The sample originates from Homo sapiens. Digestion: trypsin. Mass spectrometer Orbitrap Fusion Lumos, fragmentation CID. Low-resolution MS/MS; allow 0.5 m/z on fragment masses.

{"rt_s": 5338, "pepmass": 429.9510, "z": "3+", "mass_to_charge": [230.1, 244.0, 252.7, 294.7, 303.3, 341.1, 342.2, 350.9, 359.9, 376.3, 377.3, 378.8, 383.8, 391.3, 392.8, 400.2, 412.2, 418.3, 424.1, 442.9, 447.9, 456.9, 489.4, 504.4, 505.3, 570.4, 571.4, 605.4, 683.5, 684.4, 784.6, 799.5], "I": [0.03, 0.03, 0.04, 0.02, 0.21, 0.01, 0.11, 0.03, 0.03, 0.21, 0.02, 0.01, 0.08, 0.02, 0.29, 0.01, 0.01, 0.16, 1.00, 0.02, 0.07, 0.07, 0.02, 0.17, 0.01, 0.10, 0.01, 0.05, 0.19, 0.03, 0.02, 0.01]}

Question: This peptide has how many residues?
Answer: Residue count: 8.

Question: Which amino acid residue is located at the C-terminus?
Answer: K, lysine.

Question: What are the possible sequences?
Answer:
- (tmt)-VAGLLTQK(tmt) 0.85
- (tmt)-YPPIVIK(tmt) 0.10

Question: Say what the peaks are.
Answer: y(1) at 376.3, y(2) at 504.4, y(2)++ at 252.7, y(3) at 605.4, y(3)++ at 303.3, y(4)++ at 359.9, b(4) at 570.4, b(5) at 683.5, b(5)++ at 342.2, b(6) at 784.6, b(6)++ at 392.8, b(7)++ at 456.9, y(4)-H2O++ at 350.9, b(6)-H2O++ at 383.8, b(7)-H2O++ at 447.9, parent-H2O+++ at 424.1, y(1) M+1 at 377.3, y(2) M+1 at 505.3, b(4) M+1 at 571.4, b(5) M+1 at 684.4

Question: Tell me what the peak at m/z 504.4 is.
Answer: The identity of the m/z 504.4 peak is y(2): the last 2 residues (QK), charge 1+.

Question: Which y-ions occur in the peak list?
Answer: y1, y2, y3 and y4.

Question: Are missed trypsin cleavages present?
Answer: Missed sites: 0.

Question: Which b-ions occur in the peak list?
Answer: b4, b5, b6 and b7.